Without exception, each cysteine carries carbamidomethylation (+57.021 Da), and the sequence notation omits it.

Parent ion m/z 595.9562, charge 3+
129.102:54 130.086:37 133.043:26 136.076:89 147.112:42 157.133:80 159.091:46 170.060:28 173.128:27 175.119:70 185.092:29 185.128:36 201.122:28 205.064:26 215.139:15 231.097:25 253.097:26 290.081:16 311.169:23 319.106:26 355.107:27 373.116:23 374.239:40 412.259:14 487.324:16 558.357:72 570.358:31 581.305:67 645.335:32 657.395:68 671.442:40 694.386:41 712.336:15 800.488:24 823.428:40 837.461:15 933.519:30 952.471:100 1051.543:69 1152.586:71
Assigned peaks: 175.119: y1, 581.305: y4, 694.386: y5, 823.428: y6, 952.471: y7, 1051.543: y8, 1152.586: y9, 185.128: b2, 157.133: a2, 173.128: int. TV-CO, 201.122: int. TV, 205.064: int. M[Oxidation]G, 319.106: int. M[Oxidation]GN, 136.076: imm(Y)
Proposed peptide: AIM[Oxidation]GNMTVEEIYKDR [low]; AIMGNM[Oxidation]TVEEIYKDR [low]
From protein: FLOT (MEDL_56872, A0A8S3UFP1)
Residues: 105-119
Protein's organism: Mytilus edulis

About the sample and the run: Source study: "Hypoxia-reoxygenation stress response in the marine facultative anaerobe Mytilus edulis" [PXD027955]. Sample species: Mytilus edulis. Sample conditions: material: digestive gland mitochondria; extract: phosphoprotein enrichment; treatment: normoxic control. Cleaved with trypsin. Note that the instrument was Q Exactive.